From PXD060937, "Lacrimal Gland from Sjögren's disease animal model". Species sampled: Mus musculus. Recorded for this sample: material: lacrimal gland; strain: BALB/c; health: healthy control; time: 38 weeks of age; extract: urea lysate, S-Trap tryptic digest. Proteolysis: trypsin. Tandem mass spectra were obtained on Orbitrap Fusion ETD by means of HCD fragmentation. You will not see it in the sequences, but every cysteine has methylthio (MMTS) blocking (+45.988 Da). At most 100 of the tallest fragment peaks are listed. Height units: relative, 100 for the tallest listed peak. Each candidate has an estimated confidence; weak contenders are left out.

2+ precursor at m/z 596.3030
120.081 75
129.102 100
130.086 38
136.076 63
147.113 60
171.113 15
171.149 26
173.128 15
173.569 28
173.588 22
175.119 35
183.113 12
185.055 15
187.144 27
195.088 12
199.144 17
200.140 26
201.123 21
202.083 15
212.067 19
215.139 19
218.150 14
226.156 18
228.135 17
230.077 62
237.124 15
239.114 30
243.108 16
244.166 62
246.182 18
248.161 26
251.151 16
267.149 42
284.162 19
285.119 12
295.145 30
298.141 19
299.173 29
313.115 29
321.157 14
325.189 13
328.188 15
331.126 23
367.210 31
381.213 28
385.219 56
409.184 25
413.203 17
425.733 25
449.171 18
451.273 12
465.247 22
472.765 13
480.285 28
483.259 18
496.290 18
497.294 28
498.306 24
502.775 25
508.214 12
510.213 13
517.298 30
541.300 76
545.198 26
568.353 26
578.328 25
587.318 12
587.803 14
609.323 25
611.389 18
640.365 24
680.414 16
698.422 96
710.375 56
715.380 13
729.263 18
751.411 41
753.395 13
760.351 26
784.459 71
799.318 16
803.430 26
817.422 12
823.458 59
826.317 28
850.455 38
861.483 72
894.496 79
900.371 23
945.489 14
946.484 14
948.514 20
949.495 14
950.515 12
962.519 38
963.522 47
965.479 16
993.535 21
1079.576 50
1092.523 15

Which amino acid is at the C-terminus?
Lysine (K)

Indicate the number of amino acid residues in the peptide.
Residue count: 10.

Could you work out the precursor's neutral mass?
1190.591 Da, obtained as 2 × (m/z − 1.00728).

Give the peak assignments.
y1 at 147.11, y2 at 248.16, y3 at 385.22, y4 at 498.31, y5 at 611.39, y6 at 698.42, y7 at 861.48, b2 at 230.08, b3 at 331.13, y1-H2O at 129.10, y1-NH3 at 130.09, y3-H2O at 367.21, y6-H2O at 680.41, y8-H2O++ at 472.77, b2-H2O at 212.07, b3-H2O at 313.12, a2 at 202.08, imm(Y) at 136.08

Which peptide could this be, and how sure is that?
DNTYSLLHTK
Estimated probability: 99%

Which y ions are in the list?
y1, y2, y3, y4, y5, y6 and y7.

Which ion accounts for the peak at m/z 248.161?
m/z 248.161 represents y2, namely the last 2 residues (TK), charge 1+.

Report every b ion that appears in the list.
b2 and b3.